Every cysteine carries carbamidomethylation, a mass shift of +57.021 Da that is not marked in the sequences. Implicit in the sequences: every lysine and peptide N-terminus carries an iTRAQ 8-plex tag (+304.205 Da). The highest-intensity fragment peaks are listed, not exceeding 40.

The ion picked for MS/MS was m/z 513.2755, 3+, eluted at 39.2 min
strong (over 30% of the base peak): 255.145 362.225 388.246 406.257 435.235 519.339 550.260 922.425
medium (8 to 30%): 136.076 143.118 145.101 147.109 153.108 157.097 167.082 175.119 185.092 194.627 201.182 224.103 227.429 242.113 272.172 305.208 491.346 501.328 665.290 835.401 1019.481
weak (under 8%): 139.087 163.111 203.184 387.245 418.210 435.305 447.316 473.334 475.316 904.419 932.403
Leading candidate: TLPSGLDDYPR, 99%
Molecular formula: C61[13C]7H108N17[15N]O22
Calculated monoisotopic mass: 1536.8091 Da
Bonds covered: 9 of 10
Observed mass: 1536.805 Da
Order not fixed by the main ion series: G5-L6
Fragment matches: imm(Y) (136.076) | int. PS-CO (157.097) | int. PS-H2O (167.082) | y1 (175.119) | int. PS (185.092) | int. PSG-H2O (224.103) | int. PSG (242.113) | y2-NH3 (255.145) | y2 (272.172) | b1 (406.257) | y3-NH3 (418.210) | y3 (435.235) | a2 (491.346) | b2-H2O (501.328) | b2 (519.339) | y4 (550.260) | y5 (665.290) | y7 (835.401) | y8-H2O (904.419) | y8 (922.425) | y9 (1019.481)

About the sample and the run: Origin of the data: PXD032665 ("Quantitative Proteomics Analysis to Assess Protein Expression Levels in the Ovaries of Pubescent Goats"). The sample originates from Capra hircus. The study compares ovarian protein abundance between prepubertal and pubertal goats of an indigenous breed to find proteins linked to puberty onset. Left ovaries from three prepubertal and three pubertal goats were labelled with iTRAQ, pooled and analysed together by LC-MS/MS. Recorded for this sample: strain: Anhui white goat; material: ovary; itraq mix: prepubertal and pubertal ovaries. Enzyme used for proteolysis: trypsin. The instrument was Q Exactive HF.